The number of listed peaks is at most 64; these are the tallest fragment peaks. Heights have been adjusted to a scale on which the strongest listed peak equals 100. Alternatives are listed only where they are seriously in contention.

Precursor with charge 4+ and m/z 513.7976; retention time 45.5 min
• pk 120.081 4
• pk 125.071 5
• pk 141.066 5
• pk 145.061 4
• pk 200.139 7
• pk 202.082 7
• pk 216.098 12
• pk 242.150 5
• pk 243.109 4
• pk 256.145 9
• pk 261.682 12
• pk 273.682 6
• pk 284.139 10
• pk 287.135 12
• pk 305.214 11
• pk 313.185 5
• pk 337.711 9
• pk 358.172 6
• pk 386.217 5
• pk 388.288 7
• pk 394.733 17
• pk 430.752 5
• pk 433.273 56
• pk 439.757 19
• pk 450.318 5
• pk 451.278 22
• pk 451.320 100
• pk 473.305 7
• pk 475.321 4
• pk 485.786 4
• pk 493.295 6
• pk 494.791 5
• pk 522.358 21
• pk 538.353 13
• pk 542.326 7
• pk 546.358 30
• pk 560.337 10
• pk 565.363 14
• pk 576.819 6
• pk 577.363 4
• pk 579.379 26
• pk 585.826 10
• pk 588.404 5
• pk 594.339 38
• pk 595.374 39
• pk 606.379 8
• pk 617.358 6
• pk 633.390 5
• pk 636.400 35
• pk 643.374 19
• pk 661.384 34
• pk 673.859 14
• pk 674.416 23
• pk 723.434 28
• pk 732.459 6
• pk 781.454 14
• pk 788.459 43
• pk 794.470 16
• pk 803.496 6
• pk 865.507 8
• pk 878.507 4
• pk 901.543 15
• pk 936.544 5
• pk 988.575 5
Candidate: [TMTpro]-QLQNISQAAASGGAK[TMTpro]
Chance of being right: 99%
Competing matches: -
Modified residues: a TMTpro tag on the N-terminus and a TMTpro tag on K15; Chemical formula: C75[13C]14H152N22[15N]4O28; Calculated mass: 2051.1620 Da; Backbone bonds with an ion: 14 of 14; Protein match: Cytoplasmic dynein 1 heavy chain 1 (Dync1h1, Q9JHU4); Protein's organism: Mus musculus; Observed mass: 2051.161 Da
Marked peaks:
| m/z | ion |
|---|---|
| 451.320 | y1+ |
| 433.273 | b1+ |
| 788.459 | b4+ |
| 636.400 | y4+ |
| 546.358 | b2+ |
| 723.434 | y5+ |
| 579.379 | y3+ |
| 674.416 | b3+ |
| 522.358 | y2+ |
| 794.470 | y6+ |
| 901.543 | b5+ |
| 216.098 | int. SQ |
| 261.682 | y2++ |
| 287.135 | int. SQA |
| 305.214 | tag ion |
| 865.507 | y7+ |
| 202.082 | int. SGG |
| 358.172 | int. SQAA |
| 936.544 | y8+ |
| 988.575 | b6+ |
| 242.150 | int. LQ |
| 145.061 | int. SG |
| 243.109 | int. QN |

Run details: The biological source of the sample is Mus musculus. The protein sample was treated with trypsin for digestion. Fragmentation technique: HCD.